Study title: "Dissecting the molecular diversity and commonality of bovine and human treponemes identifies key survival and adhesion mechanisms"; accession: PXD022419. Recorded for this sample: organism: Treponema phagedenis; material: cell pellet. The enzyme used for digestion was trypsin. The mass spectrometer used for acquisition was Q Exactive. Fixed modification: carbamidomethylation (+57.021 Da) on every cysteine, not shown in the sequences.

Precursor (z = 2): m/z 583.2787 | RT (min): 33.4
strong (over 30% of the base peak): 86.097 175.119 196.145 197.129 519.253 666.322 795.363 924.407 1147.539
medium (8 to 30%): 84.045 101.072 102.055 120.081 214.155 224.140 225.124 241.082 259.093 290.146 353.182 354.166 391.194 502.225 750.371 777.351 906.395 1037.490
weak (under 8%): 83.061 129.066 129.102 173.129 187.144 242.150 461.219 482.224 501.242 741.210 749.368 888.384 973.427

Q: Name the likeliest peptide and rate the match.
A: QLEEFQTDR
Conf.: 0.99

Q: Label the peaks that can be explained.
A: 84.045 immonium E-H2O; 86.097 immonium L/I; 101.072 a1; 102.055 immonium E; 120.081 immonium F; 175.119 y1; 214.155 a2; 224.140 b2-H2O; 225.124 b2-NH3; 241.082 int EE-H2O; 242.150 b2; 259.093 int EE; 290.146 y2; 353.182 b3-H2O; 354.166 b3-NH3; 391.194 y3; 482.224 b4-H2O; 501.242 y4-H2O; 502.225 y4-NH3; 519.253 y4; 666.322 y5; 777.351 y6-H2O; 795.363 y6; 906.395 y7-H2O; 924.407 y7; 973.427 b8-H2O; 1037.490 y8